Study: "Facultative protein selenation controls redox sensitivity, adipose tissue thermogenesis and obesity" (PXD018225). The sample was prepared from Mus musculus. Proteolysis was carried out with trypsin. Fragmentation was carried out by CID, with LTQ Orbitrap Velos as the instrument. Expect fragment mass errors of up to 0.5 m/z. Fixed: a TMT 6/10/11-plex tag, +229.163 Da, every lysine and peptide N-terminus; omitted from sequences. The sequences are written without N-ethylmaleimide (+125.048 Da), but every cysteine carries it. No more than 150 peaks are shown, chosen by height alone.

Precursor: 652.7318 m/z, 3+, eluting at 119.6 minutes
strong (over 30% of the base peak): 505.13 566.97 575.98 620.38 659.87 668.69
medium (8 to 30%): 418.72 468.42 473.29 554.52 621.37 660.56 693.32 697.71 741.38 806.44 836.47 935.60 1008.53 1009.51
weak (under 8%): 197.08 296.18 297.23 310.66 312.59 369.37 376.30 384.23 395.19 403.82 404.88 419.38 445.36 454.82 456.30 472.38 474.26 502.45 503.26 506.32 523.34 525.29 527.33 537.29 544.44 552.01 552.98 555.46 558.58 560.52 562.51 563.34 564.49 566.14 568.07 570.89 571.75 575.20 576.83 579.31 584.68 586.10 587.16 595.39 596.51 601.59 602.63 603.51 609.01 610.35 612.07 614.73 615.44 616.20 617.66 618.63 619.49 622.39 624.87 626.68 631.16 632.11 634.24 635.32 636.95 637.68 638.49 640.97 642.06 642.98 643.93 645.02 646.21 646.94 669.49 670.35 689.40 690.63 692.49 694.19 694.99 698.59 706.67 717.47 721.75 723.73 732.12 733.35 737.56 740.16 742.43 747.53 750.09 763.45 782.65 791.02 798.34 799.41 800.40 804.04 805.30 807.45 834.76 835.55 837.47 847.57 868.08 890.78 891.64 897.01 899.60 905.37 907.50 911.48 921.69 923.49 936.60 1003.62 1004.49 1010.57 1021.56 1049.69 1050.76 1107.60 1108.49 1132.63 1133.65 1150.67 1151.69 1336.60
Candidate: SPLPLVVNTWPFK
Assignment confidence: 99%
Formula: C90[13C]8H152N18[15N]2O21
Precursor error: +4.4 ppm
Explained intensity: 47%
Backbone bonds with an ion: 9 of 12
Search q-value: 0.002
Protein match: N(4)-(beta-N-acetylglucosaminyl)-L-asparaginase (Aga, Q64191)
Location: 25-37
Taxon: Mus musculus
Observed mass: 1955.174 Da
Residues the ladder does not order: S1-L3, P4-L5
Labelled peaks: 376.30 y1, 523.34 y2, 620.38 y3, 806.44 y4, 907.50 y5, 527.33 b3, 737.56 b5, 836.47 b6, 418.72 b6 2+, 935.60 b7, 468.42 b7 2+, 1049.69 b8, 1150.67 b9, 575.98 b9 2+, 668.69 b10 2+, 505.13 y2-H2O, 566.97 b9-H2O 2+, 659.87 b10-H2O 2+, 621.37 y3 M+1, 807.45 y4 M+1, 837.47 b6 M+1, 936.60 b7 M+1, 1050.76 b8 M+1, 1151.69 b9 M+1